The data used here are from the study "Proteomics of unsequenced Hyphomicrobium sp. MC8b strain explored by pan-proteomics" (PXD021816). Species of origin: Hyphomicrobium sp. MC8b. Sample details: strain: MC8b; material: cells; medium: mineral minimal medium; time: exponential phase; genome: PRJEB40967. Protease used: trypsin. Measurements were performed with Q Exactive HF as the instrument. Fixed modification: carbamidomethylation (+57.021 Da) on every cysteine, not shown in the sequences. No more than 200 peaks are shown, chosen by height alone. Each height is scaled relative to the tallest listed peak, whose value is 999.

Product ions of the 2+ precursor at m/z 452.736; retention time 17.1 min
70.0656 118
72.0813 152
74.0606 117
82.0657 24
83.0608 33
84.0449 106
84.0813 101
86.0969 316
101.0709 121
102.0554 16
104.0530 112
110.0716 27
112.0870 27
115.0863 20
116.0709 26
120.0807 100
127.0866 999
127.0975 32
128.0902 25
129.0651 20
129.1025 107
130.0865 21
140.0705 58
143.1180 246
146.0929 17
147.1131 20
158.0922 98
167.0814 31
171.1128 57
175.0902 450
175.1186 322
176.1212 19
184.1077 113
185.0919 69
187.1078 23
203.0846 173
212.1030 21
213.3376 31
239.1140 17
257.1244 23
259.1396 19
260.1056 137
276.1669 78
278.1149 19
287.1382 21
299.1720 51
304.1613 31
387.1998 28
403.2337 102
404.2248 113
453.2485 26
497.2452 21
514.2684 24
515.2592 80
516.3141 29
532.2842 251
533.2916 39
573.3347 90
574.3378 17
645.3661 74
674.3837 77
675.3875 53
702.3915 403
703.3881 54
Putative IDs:
1. AMGIQQTR (0.99)
Explained intensity: 56%
Bond coverage: 6 of 7
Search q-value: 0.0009
Order not shown by the fragments: A1-M2
Fragment annotation:
ion	m/z
a(2)	175.0902
y(6)	702.3915
y(1)	175.1186
imm(L/I)	86.0969
y(4)	532.2842
int GI-CO	143.1180
b(2)	203.0846
b(3)	260.1056
imm(Q)	101.0709
imm(T)	74.0606
y(3)	404.2248
imm(M)	104.0530
imm(Q-NH3)	84.0449
y(1)-NH3	158.0922
y(4)-NH3	515.2592
y(2)	276.1669
y(5)	645.3661
int GI	171.1128
int GIQ	299.1720
y(4) M+1	533.2916
y(3)-NH3	387.1998
imm(R-NH3)	112.0870
y(4)-H2O	514.2684
int QQ	257.1244
y(1) M+1	176.1212
y(2)-NH3	259.1396